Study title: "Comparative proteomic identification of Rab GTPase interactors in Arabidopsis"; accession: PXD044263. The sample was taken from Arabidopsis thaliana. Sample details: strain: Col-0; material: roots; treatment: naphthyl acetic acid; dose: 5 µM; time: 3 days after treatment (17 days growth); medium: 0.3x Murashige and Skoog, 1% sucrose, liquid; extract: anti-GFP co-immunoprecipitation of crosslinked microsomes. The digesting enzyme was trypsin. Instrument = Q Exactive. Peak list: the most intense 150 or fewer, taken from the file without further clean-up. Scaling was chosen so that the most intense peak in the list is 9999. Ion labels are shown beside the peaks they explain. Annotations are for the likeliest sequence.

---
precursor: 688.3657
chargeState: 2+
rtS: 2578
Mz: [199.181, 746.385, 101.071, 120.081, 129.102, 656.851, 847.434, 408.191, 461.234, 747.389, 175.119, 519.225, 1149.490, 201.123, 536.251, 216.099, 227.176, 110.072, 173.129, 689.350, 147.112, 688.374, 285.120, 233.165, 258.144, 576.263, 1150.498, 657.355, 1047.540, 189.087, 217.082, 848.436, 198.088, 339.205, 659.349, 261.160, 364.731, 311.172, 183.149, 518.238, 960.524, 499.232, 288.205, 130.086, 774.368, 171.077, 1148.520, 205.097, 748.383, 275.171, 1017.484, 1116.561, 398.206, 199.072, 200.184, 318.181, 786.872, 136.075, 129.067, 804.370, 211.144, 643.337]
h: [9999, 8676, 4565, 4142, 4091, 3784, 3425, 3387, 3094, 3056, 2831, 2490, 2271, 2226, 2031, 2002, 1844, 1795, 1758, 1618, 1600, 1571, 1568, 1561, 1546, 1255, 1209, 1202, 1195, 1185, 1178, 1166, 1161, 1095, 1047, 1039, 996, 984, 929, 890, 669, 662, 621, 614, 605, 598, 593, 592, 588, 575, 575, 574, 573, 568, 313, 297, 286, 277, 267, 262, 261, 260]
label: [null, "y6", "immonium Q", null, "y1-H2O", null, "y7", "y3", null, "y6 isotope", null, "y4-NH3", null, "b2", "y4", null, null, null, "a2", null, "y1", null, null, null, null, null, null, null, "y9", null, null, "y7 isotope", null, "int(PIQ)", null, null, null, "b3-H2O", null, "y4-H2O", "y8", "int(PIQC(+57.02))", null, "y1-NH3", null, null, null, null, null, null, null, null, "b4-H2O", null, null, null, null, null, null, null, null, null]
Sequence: LSQSLTPIQC(+57.02)TK
Confidence in the match: 99%
Mods: carbamidomethylation on C10 | Elemental formula: C58H102N16O20S | Calculated mass: 1374.7177 Da | Error: -0.6 ppm | Matched intensity: 43% | Backbone bonds with an ion: 8 of 11